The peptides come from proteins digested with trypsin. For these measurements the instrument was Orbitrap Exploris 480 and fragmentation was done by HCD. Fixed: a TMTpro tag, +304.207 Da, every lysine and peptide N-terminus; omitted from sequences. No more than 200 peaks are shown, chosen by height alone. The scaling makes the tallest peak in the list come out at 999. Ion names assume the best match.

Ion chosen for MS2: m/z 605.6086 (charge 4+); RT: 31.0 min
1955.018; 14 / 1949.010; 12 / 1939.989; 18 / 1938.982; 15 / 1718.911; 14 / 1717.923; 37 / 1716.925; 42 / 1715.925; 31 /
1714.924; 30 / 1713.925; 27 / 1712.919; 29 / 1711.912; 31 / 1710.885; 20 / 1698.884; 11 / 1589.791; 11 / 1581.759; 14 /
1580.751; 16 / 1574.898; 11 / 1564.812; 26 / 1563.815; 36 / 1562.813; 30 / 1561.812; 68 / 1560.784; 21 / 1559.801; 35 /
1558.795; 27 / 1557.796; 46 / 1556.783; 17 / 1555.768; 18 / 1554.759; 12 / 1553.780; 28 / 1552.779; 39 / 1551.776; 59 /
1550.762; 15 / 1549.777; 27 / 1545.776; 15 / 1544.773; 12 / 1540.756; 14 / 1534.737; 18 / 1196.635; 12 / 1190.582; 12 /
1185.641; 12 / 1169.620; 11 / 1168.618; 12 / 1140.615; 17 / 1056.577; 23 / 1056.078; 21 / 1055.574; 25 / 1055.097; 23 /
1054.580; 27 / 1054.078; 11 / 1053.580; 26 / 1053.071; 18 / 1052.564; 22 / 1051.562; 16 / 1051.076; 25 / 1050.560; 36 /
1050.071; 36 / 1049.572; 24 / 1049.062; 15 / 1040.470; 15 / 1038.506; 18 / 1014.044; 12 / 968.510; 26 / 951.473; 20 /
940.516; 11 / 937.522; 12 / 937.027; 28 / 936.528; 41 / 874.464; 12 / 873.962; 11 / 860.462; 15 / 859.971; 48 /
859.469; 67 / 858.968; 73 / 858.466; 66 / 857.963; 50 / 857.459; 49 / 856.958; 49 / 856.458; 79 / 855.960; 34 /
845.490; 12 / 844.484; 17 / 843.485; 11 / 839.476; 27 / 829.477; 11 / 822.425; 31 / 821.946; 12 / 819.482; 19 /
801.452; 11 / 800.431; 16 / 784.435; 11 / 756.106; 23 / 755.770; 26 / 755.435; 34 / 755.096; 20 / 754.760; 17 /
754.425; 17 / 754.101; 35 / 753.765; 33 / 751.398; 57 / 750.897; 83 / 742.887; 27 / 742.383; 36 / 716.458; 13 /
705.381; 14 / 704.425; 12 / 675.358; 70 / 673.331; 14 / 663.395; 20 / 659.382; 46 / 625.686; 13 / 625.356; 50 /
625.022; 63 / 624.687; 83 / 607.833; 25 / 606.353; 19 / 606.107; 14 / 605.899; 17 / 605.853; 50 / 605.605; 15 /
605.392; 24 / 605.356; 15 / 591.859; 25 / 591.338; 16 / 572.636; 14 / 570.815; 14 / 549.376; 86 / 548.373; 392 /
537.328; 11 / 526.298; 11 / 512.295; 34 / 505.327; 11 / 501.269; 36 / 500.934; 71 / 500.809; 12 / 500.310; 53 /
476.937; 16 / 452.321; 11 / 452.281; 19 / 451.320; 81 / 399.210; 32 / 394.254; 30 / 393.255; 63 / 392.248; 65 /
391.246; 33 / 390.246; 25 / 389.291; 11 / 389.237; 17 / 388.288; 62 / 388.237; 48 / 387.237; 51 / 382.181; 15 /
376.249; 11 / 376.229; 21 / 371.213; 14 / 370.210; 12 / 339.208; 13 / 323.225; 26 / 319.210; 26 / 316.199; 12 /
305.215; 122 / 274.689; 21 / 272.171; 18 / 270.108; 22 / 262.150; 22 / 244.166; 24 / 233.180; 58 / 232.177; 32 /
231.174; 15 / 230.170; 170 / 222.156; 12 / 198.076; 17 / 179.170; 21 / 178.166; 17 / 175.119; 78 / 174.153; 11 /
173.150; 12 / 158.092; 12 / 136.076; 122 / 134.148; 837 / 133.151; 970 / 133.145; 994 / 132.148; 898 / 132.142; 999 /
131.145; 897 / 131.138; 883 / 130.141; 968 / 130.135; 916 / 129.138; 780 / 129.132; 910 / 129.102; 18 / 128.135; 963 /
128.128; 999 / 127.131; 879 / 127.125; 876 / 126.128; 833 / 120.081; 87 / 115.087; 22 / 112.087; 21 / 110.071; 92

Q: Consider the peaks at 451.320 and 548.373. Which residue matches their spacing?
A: The gap is 97.053, which matches proline (P), residue mass 97.053.

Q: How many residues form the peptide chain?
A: It has 13 residues.

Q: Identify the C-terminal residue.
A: K = lysine.

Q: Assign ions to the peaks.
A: {"451.320": "y1", "548.373": "y2", "274.689": "y2(2+)", "663.395": "y3", "819.482": "y5", "392.248": "b1", "839.476": "b4", "968.510": "b5", "1168.618": "b7", "829.477": "b9(2+)", "936.528": "b11(2+)", "624.687": "b11(3+)", "659.382": "b3-17", "951.473": "b5-17", "1038.506": "b6-17", "940.516": "a5", "605.605": "precursor(4+)", "704.425": "internal KGVD", "112.087": "Imm-R-17", "136.076": "Imm-Y", "305.215": "tag ion", "126.128": "tag reporter", "127.125": "tag reporter", "127.131": "tag reporter", "128.128": "tag reporter", "128.135": "tag reporter", "129.132": "tag reporter", "129.138": "tag reporter", "130.135": "tag reporter", "130.141": "tag reporter", "131.138": "tag reporter", "131.145": "tag reporter", "132.142": "tag reporter", "132.148": "tag reporter", "133.145": "tag reporter", "133.151": "tag reporter", "134.148": "tag reporter", "452.321": "y1 iso1", "549.376": "y2 iso1", "625.022": "b11(3+) iso1", "625.356": "b11(3+) iso2", "625.686": "b11(3+) iso3", "937.027": "b11(2+) iso1", "937.522": "b11(2+) iso2", "1169.620": "b7 iso1"}

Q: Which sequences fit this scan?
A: SQRYESLKGVDPK
Estimated confidence: 0.99

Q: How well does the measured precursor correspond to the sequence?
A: Theory gives m/z 605.6086; the error is then 0.0 ppm.

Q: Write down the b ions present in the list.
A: b1, b4, b5, b7, b9 and b11.

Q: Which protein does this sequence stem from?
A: Large ribosomal subunit protein eL29 (RPL29, P47914), residues 26 to 38.

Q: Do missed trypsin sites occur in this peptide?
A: missed=2; after R3 and K8.